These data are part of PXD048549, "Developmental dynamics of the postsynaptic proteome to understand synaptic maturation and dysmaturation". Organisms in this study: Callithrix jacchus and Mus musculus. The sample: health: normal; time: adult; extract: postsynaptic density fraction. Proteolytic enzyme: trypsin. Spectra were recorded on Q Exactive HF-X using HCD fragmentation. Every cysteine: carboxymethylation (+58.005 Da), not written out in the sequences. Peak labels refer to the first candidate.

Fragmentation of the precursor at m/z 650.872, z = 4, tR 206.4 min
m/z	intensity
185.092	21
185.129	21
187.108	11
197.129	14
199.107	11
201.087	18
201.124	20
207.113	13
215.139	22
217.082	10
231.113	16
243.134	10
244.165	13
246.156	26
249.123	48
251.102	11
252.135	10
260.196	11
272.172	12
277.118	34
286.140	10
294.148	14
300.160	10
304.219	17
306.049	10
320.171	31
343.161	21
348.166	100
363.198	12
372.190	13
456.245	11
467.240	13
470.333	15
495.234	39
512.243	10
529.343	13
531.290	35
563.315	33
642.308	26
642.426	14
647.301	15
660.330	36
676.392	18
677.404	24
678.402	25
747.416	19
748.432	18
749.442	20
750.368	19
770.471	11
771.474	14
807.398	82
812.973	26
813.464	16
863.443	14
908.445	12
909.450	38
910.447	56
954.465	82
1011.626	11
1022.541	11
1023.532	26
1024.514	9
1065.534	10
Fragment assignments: 244.17 y2 +PK; 1011.63 y9; 678.40 y13^2+; 812.97 y16^2+ +PTA; 185.13 b2 +AL; 300.16 b3 +D; 750.37 b7; 863.44 b8 +I
Best match: ALDTSYVILPTATATATATLRPKPK
Certainty: 90%
Other contenders: none close
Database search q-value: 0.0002
Protein match: Adhesion G protein-coupled receptor B1 (ADGRB1, F7ILC2)
Residues: 1343-1367
Order not shown by the fragments: A1-L2, T4-V7, P10-A12, T13-A16, T17-K23, P24-K25